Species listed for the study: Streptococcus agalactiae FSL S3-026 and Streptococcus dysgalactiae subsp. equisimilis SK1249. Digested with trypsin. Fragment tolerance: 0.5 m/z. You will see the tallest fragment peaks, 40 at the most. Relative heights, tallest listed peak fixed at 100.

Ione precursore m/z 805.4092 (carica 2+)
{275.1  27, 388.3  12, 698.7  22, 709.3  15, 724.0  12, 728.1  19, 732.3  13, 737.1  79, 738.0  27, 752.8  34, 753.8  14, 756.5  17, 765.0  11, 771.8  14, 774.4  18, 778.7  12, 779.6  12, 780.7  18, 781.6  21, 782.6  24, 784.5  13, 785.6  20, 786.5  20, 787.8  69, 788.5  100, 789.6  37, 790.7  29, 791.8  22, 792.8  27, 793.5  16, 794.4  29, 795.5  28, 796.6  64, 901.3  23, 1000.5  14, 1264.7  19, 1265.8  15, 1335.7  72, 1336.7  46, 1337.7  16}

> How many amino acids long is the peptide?
15 residues long.

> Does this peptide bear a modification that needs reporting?
The answer is no.

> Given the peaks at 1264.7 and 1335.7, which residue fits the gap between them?
The gap amounts to 71.0; the matching residue is alanine (A) at residue mass 71.0.

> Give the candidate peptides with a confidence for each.
- HHATYVANANAALEK: near certain

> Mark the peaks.
1000.5 is y10+, 1264.7 is y12+, 1335.7 is y13+, 737.1 is y14++, 275.1 is b2+, 709.3 is b6+, 728.1 is y14-H2O++, 796.6 is p-H2O++, 1265.8 is y12+ isotope, 1336.7 is y13+ isotope

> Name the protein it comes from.
Superoxide dismutase [Mn/Fe] (sodA, P0A4J5, Streptococcus agalactiae), residues 31 to 45 (not unique: other genes encoding it, 3).

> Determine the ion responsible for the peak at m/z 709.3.
m/z 709.3 is assigned as b6+, that is, the first 6 residues (HHATYV), charge 1+.